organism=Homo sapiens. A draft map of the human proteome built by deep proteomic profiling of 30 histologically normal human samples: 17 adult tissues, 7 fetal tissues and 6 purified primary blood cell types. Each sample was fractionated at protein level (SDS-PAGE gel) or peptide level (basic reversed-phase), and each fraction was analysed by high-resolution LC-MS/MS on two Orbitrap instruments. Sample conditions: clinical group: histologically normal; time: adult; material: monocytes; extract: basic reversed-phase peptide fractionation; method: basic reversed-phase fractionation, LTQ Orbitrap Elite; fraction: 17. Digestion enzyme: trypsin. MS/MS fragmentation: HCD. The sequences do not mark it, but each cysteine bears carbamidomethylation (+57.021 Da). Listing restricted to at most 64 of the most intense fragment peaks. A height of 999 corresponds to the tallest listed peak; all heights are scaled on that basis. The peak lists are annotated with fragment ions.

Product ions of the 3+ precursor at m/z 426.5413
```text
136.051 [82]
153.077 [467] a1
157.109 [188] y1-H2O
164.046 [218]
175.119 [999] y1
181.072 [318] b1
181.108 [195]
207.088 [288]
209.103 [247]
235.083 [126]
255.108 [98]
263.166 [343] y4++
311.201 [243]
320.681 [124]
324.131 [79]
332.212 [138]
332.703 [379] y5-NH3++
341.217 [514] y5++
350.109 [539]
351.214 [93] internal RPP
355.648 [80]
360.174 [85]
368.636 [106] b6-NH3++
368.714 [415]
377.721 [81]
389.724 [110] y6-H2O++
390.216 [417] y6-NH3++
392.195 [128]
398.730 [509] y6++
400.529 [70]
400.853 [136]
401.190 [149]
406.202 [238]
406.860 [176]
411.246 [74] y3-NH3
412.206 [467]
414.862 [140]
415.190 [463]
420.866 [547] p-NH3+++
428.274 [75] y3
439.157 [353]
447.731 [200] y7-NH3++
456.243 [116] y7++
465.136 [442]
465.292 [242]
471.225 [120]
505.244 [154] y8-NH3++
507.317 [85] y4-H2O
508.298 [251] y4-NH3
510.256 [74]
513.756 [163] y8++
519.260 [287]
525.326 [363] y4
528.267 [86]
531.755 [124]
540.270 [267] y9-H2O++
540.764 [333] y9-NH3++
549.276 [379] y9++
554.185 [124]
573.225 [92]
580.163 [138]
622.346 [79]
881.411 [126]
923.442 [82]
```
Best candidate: [+43.0058]-HADDDRPPRR - near certain, 99%
Formula: C50H80N22O18 | Source protein: Eukaryotic translation initiation factor 3 subunit A (EIF3A, Q14152) | Position in protein: 1011-1020 | Measured neutral mass: 1276.602 Da